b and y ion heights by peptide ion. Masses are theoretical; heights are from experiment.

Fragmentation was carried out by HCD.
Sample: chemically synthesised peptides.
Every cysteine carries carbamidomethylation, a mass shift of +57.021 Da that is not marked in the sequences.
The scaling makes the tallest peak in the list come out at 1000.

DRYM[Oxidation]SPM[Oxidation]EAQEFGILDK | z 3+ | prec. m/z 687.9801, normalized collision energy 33
147.113 <341> y1; 262.140 <417> y2; 272.135 <92> b2; 335.137 <88> b5^2+; 346.703 <36> y6^2+; 375.224 <562> y3;
383.663 <161> b6^2+; 435.199 <91> b3; 457.181 <300> b7^2+; 488.308 <119> y4; 521.702 <155> b8^2+; 545.329 <377> y5;
557.221 <53> b9^2+; 582.234 <319> b4; 669.266 <1000> b5; 692.398 <448> y6; 697.337 <92> y12^2+; 821.440 <460> y7;
913.354 <255> b7; 949.499 <412> y8; 1020.536 <237> y9; 1042.397 <105> b8; 1113.434 <137> b9; 1149.579 <139> y10

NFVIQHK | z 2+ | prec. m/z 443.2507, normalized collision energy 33
147.113 <36> y1; 262.119 <207> b2; 312.695 <26> y5^2+; 361.187 <6> b3; 386.229 <82> y6^2+; 412.230 <5> y3;
624.383 <1000> y5; 771.451 <151> y6

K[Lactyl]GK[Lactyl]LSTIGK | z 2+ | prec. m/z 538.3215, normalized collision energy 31
147.113 <723> y1; 204.134 <591> y2; 258.145 <672> b2; 317.218 <210> y3; 418.266 <611> y4; 458.261 <1000> b3;
505.298 <185> y5; 571.345 <258> b4; 618.382 <263> y6; 818.498 <72> y7; 875.520 <432> y8

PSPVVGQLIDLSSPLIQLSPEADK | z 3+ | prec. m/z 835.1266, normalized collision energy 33
147.113 <126> y1; 185.092 <185> b2; 262.140 <125> y2; 282.145 <50> b3; 323.656 <18> y6^2+; 333.177 <239> y3;
381.213 <517> b4; 462.219 <53> y4; 480.282 <644> b5; 500.769 <25> y9^2+; 537.303 <108> b6; 559.272 <1000> y5;
605.838 <225> y11^2+; 646.304 <965> y6; 649.354 <23> y12^2+; 665.362 <344> b7; 759.388 <655> y7; 778.446 <462> b8;
887.447 <574> y8; 891.530 <244> b9; 1000.531 <529> y9; 1006.557 <559> b10; 1113.615 <152> y10; 1119.641 <153> b11;
1206.673 <69> b12; 1210.668 <744> y11; 1293.705 <90> b13; 1297.700 <178> y12; 1384.732 <182> y13; 1497.816 <28> y14;
1503.842 <66> b15; 1612.843 <71> y15

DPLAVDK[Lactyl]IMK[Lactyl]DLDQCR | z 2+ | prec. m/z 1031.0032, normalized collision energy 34
175.119 <347> y1; 213.087 <419> b2; 326.171 <999> b3; 397.208 <1000> b4; 496.277 <312> b5; 611.304 <117> b6;
628.334 <42> b10^2+; 811.420 <215> b7; 924.504 <67> b8; 1483.771 <134> b12

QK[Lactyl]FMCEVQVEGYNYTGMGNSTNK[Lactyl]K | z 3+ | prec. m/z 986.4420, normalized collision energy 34
147.113 <353> y1; 329.182 <985> b2; 347.229 <577> y2; 461.272 <518> y3; 476.250 <562> b3; 562.320 <416> y4;
607.291 <374> b4; 649.352 <541> y5; 704.815 <208> b11^2+; 763.394 <255> y6; 820.416 <1000> y7; 868.383 <202> y15^2+;
951.456 <283> y8; 1008.478 <656> y9; 1109.526 <758> y10; 1272.589 <289> y11; 1386.632 <164> y12; 1415.130 <164> y23^2+

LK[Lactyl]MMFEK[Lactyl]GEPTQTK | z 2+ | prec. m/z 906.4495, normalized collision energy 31
147.113 <285> y1; 248.160 <30> y2; 314.207 <1000> b2; 376.219 <146> y3; 445.248 <890> b3; 477.267 <47> y4;
480.753 <38> y8^2+; 574.320 <764> y5; 576.288 <77> b4; 703.362 <108> y6; 760.384 <363> y7; 782.873 <187> b12^2+;
852.399 <41> b6; 960.500 <346> y8; 1089.542 <94> y9; 1236.611 <308> y10; 1367.651 <289> y11; 1498.692 <572> y12

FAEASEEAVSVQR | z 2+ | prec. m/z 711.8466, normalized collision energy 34
175.119 <215> y1; 219.113 <664> b2; 303.178 <112> y2; 348.155 <341> b3; 402.246 <94> y3; 419.193 <78> b4;
489.278 <545> y4; 506.225 <19> b5; 588.346 <315> y5; 638.312 <18> y12^2+; 659.383 <469> y6; 764.310 <18> b7;
788.426 <511> y7; 917.469 <418> y8; 1004.501 <1000> y9; 1075.538 <647> y10; 1204.580 <361> y11; 1275.618 <73> y12

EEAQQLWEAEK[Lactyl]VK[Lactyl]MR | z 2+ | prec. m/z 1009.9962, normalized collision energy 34
175.119 <1000> y1; 259.092 <349> b2; 306.159 <117> y2; 330.130 <126> b3; 506.276 <360> y3; 605.344 <168> y4;
699.331 <128> b6; 805.460 <188> y5; 934.503 <371> y6; 1005.540 <325> y7; 1134.582 <459> y8; 1320.662 <857> y9;
1433.746 <246> y10; 1561.804 <151> y11

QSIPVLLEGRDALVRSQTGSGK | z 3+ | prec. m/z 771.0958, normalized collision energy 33
147.113 <247> y1; 216.098 <54> b2; 225.121 <229> y5^2+; 329.182 <48> b3; 426.235 <678> b4; 525.303 <773> b5;
577.294 <35> y6; 638.387 <605> b6; 746.430 <65> b14^2+; 751.471 <107> b7; 880.514 <1000> b8; 1208.663 <85> b11;
1431.766 <214> y14

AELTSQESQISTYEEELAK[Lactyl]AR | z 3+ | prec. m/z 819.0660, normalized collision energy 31
175.119 <476> y1; 201.087 <435> b2; 246.156 <506> y2; 259.158 <44> y4^2+; 314.171 <162> b3; 415.219 <249> b4;
446.272 <528> y3; 502.251 <45> b5; 509.264 <17> y8^2+; 517.309 <1000> y4; 590.796 <12> y9^2+; 630.309 <62> b6;
630.393 <553> y5; 759.352 <143> b7; 759.436 <427> y6; 805.407 <2> y13^2+; 846.384 <87> b8; 888.479 <554> y7;
974.443 <206> b9; 977.474 <7> y16^2+; 1017.521 <489> y8; 1071.513 <48> y18^2+; 1087.527 <156> b10; 1105.521 <3> b19^2+;
1180.584 <229> y9; 1275.606 <54> b12; 1281.632 <106> y10; 1368.664 <217> y11; 1438.670 <4> b13; 1481.748 <20> y12;
1609.807 <8> y13; 1696.755 <7> b15; 1696.839 <5> y14

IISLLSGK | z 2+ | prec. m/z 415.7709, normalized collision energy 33
147.113 <245> y1; 204.134 <309> y2; 227.175 <137> b2; 259.171 <36> y5^2+; 291.166 <856> y3; 314.207 <211> b3;
404.250 <437> y4; 517.334 <88> y5; 604.366 <1000> y6; 717.451 <278> y7

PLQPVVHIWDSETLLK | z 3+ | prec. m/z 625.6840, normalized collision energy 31
147.113 <1000> y1; 187.144 <87> y3^2+; 211.144 <140> b2; 260.197 <60> y2; 339.203 <119> b3; 373.281 <3> y3;
386.229 <42> b7^2+; 474.329 <9> y4; 535.324 <706> b5; 552.800 <3> y9^2+; 593.324 <5> b10^2+; 603.371 <3> y5;
621.330 <56> y10^2+; 634.392 <15> b6; 690.403 <42> y6; 720.398 <12> y12^2+; 751.886 <8> b13^2+; 768.925 <45> y13^2+;
771.451 <37> b7; 805.430 <36> y7; 808.428 <1> b14^2+; 884.535 <12> b8; 889.496 <14> y15^2+; 991.509 <63> y8;
1104.594 <58> y9; 1241.652 <16> y10; 1340.721 <10> y11; 1401.716 <1> b12; 1502.764 <2> b13; 1536.842 <1> y13